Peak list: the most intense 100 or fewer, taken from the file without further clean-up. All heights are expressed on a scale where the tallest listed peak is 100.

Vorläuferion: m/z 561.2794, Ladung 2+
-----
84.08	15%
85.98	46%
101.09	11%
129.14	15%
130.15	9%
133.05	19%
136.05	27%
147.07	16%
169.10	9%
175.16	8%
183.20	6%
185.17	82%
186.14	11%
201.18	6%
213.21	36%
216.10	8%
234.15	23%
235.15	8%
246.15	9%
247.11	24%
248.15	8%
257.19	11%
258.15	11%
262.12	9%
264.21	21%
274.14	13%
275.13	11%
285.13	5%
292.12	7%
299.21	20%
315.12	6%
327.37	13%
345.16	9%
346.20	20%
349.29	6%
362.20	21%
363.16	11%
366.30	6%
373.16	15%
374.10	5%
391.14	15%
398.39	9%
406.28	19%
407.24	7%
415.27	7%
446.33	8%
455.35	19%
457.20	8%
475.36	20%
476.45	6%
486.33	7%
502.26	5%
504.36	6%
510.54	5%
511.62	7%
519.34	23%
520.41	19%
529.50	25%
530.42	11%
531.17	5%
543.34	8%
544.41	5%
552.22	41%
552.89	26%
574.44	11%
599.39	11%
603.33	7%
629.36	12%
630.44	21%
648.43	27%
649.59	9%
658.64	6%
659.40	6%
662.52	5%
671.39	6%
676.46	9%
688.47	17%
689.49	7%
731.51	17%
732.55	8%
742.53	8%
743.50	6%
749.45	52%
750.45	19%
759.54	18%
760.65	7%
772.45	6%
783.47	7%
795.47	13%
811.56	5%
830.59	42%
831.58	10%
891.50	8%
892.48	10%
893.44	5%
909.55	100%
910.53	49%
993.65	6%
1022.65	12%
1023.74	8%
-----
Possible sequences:
* VLC(+57.02)TELGDSK, 0.99
Modifications: carbamidomethylation on C3 | Molecular formula: C46H80N12O18S | Precursor mass error: +0.7 ppm | Share of listed intensity explained: 46% | Bonds covered: 9 of 9 | Species: Toxoplasma gondii | Observed mass: 1120.544 Da
Assignments: 85.98 = imm. L/I; 129.14 = y1-H2O+; 147.07 = y1+; 185.17 = a2+; 213.21 = b2+; 234.15 = y2+; 349.29 = y3+; 373.16 = b3+; 374.10 = b3+ isotope; 406.28 = y4+; 407.24 = y4+ isotope; 446.33 = a4+; 455.35 = y8++; 502.26 = y5-NH3+; 519.34 = y5+; 552.22 = precursor-H2O++; 603.33 = b5+; 648.43 = y6+; 649.59 = y6+ isotope; 688.47 = a6+; 749.45 = y7+; 750.45 = y7+ isotope; 891.50 = y8-H2O+; 892.48 = y8-NH3+; 893.44 = y8-NH3+ isotope; 909.55 = y8+; 910.53 = y8+ isotope; 1022.65 = y9+; 1023.74 = y9+ isotope

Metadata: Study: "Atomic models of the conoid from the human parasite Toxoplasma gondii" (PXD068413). The sample under study is from Toxoplasma gondii. The proteins had been digested by trypsin. Spectra were acquired on Orbitrap Eclipse. MS2 resolution: low (0.5 m/z tolerance).